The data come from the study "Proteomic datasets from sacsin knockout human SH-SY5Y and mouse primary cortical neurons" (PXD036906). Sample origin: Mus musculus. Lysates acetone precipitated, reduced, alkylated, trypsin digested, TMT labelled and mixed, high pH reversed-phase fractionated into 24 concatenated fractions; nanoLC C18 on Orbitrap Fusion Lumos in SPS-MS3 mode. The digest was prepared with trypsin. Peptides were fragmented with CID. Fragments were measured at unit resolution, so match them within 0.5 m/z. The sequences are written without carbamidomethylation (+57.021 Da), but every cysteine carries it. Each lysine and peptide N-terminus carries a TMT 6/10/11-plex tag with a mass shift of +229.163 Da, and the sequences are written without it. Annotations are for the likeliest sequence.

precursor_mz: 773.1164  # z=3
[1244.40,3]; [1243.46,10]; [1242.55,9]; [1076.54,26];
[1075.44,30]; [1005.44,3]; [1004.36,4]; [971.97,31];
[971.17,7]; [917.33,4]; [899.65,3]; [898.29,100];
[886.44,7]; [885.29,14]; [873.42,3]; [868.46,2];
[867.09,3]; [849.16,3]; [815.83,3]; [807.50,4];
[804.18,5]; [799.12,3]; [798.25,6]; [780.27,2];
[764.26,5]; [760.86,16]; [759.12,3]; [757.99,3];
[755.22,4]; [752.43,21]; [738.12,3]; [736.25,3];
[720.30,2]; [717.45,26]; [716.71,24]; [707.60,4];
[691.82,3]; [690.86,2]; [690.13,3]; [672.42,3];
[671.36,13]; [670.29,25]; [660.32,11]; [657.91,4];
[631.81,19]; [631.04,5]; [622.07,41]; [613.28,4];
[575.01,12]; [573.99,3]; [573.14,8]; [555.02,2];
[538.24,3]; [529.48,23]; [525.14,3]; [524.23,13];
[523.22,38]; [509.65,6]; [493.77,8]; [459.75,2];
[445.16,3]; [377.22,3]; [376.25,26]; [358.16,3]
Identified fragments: 376.25 (y1); 523.22 (y2); 670.29 (y3); 798.25 (y4); 885.29 (y5); 1242.55 (y8); 622.07 (y8^2+); 917.33 (b6); 1004.36 (b7); 1075.44 (b8); 538.24 (b8^2+); 660.32 (b10^2+); 716.71 (b11^2+); 760.86 (b12^2+); 898.29 (b14^2+); 971.97 (b15^2+); 358.16 (y1-H2O); 529.48 (b8-H2O^2+); 377.22 (y1 isotope); 524.23 (y2 isotope); 671.36 (y3 isotope); 799.12 (y4 isotope); 886.44 (y5 isotope); 1005.44 (b7 isotope)
Proposed sequence: VFTLNLSAPFISQFFK - 0.99
Modified residues: only the fixed ones
Chemical formula: C108[13C]8H175N21[15N]2O26
Monoisotopic mass: 2316.3288 Da
Error: -0.6 ppm
Matched intensity: 66%
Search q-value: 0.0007
From protein: Adenosine kinase (Adk, P55264)
Residues: 208-223
Residues whose order the peaks leave open: V1-L6, P9-F10